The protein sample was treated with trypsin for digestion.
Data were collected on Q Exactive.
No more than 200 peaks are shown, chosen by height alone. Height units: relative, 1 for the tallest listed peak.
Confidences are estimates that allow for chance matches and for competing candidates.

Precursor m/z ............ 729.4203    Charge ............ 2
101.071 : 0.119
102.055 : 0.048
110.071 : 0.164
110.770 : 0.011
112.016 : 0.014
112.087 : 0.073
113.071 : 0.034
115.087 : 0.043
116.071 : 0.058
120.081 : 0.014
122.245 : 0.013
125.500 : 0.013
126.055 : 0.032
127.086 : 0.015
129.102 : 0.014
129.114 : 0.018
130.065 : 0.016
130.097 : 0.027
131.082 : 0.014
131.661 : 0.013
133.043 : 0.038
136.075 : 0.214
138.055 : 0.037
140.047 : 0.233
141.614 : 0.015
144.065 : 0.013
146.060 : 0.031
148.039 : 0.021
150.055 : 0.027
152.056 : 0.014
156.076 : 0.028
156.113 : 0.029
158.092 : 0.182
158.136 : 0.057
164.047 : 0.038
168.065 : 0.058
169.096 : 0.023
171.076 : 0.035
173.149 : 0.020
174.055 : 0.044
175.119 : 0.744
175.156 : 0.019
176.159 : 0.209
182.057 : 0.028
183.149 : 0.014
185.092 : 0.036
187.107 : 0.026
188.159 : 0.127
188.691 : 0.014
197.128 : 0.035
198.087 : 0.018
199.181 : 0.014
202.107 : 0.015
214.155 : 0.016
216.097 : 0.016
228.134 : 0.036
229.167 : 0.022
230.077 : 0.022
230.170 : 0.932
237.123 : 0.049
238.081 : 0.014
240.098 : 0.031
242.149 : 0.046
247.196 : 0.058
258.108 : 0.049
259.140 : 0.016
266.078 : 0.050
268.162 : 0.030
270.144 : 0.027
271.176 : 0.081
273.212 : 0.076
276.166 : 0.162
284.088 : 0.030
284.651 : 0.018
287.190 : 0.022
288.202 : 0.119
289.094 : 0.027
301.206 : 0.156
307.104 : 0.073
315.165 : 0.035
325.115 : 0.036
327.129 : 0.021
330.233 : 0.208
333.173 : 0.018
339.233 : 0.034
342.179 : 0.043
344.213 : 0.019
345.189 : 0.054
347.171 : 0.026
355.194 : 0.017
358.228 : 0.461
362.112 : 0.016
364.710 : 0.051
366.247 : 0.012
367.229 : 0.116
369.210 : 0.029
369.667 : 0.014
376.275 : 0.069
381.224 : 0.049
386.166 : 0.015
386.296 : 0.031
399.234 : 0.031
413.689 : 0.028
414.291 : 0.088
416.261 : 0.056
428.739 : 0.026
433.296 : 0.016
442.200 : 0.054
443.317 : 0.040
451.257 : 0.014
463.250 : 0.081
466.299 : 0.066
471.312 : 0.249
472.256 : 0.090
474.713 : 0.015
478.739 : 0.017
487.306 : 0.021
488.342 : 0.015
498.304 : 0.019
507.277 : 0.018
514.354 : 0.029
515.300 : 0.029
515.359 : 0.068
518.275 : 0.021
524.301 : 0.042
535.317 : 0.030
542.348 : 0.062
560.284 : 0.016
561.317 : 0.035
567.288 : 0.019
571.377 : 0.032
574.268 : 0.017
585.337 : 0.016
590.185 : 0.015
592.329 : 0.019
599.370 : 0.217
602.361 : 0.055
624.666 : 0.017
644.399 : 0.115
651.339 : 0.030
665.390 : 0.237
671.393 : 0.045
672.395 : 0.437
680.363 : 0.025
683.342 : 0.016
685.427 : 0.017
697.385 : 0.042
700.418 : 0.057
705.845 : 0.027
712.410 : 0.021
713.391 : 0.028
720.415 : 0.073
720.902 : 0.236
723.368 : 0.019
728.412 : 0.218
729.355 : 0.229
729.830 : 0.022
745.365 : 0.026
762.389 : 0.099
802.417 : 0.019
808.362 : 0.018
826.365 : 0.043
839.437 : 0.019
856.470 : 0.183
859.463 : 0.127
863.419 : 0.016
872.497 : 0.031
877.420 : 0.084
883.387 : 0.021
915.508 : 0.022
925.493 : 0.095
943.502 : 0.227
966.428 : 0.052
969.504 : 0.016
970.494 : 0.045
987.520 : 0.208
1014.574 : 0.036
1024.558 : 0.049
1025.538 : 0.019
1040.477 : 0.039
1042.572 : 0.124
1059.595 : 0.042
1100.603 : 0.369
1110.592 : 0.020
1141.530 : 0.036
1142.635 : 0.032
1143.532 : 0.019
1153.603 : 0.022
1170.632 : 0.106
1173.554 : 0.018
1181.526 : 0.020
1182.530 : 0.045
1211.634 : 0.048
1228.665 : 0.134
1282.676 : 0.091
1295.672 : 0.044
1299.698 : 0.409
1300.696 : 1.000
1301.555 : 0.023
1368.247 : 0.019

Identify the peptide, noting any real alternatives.
(tmt)-QLQEQSVQLR
Match probability: 0.99
Also possible: none close

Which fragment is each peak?
230.170  cleaved tag
175.119  y1
358.228  b1
1100.603  y9
471.312  b2
720.902  prec-NH3^2
943.502  b6
599.370  b3
987.520  y8
330.233  a1
856.470  b5
158.092  y1-NH3
859.463  y7
1042.572  b7
288.202  y2
101.071  immonium Q
1170.632  b8
925.493  b6-H2O
271.176  y2-NH3
720.415  prec-H2O^2
112.087  immonium R-NH3
416.261  y3
602.361  y5
1024.558  b7-H2O
102.055  immonium E
970.494  y8-NH3
443.317  a2
1014.574  a7
315.165  int(QSV)
571.377  a3
1142.635  a8
399.234  y3-NH3
713.391  y6-NH3
1153.603  b8-NH3
915.508  a6
712.410  y6-H2O
498.304  y4-NH3
839.437  b5-NH3
1025.538  b7-NH3
129.114  immonium R
585.337  y5-NH3
969.504  y8-H2O
386.166  int(QEQ)